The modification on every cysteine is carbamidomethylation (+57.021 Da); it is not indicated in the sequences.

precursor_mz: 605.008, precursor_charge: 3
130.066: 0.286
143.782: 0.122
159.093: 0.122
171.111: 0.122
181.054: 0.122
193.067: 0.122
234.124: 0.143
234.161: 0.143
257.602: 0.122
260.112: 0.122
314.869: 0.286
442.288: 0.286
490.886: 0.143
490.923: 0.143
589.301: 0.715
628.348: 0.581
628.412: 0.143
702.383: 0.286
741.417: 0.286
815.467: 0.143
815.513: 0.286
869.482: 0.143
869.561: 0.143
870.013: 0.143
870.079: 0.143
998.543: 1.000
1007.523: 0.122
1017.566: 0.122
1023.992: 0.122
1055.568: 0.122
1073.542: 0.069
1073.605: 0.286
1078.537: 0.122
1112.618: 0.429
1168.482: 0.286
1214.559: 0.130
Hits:
1) RATLWIQELLWDLR | moderate, 70%
2) RATLWLQELLWDLR | very weak, 20%
Neutral mass: 1812.002 Da
Peak assignments for the leading candidate:
130.066: 0.286 "?"
143.782: 0.122 "?"
159.093: 0.122 "?"
171.111: 0.122 "?"
181.054: 0.122 "?"
193.067: 0.122 "?"
234.124: 0.143 "?"
234.161: 0.143 "?"
257.602: 0.122 "?"
260.112: 0.122 "?"
314.869: 0.286 "?"
442.288: 0.286 "?"
490.886: 0.143 "?"
490.923: 0.143 "?"
589.301: 0.715 "y4"
628.348: 0.581 "b5"
628.412: 0.143 "?"
702.383: 0.286 "y5"
741.417: 0.286 "?"
815.467: 0.143 "y6"
815.513: 0.286 "?"
869.482: 0.143 "b7"
869.561: 0.143 "?"
870.013: 0.143 "?"
870.079: 0.143 "?"
998.543: 1.000 "?"
1007.523: 0.122 "?"
1017.566: 0.122 "?"
1023.992: 0.122 "?"
1055.568: 0.122 "?"
1073.542: 0.069 "?"
1073.605: 0.286 "?"
1078.537: 0.122 "?"
1112.618: 0.429 "?"
1168.482: 0.286 "?"
1214.559: 0.130 "?"

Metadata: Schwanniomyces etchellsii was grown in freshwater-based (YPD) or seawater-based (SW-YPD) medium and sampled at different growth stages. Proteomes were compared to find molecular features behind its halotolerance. Experimental condition: organism: Schwanniomyces etchellsii; strain: CECT 11406; material: yeast cells. The peptides result from digestion with trypsin. The instrument used was TripleTOF 6600+.